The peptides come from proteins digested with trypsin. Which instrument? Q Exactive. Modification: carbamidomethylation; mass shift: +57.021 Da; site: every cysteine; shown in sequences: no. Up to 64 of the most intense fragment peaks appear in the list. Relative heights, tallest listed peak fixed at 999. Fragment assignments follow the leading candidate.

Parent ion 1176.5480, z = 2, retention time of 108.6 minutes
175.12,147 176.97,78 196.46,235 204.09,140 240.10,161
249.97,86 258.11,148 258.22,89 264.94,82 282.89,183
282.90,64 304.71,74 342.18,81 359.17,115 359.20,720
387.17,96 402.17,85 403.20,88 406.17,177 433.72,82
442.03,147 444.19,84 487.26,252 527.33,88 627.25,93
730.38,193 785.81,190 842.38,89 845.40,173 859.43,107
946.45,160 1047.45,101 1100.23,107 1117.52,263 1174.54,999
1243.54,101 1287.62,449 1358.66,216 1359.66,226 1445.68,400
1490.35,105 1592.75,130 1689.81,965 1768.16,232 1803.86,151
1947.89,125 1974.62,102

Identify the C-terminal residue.
R = arginine.

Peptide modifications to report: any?
None to report.

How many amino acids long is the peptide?
A total of 23 residues.

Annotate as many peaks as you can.
y12: 1174.54
y17: 1689.81
y3: 359.20
y13: 1287.62
y15: 1445.68
y11: 1117.52
y4: 487.26
y14 13C: 1359.66
y14: 1358.66
y7: 730.38
internal FGSN: 406.17
y17^2+: 845.40
b2-18: 240.10
y9: 946.45
y18: 1803.86
b2: 258.11
y1: 175.12
y16: 1592.75
y20: 1947.89
internal NPF: 359.17
y8: 859.43
b10-18: 1047.45
b3-18: 387.17
y8-17: 842.38
internal PFSA: 403.20
b4-18: 444.19
y3-17: 342.18

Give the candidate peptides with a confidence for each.
EQFGSNPFSALGGNSESGVQPSR [0.99]

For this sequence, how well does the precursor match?
Against the calculated m/z of 1176.5462, the error is +1.5 ppm.

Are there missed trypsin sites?
No, none.

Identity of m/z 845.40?
The ion y17^2+ gives the peak at m/z 845.40; it corresponds to the last 17 residues (PFSALGGNSESGVQPSR), charge 2+.

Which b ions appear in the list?
b2.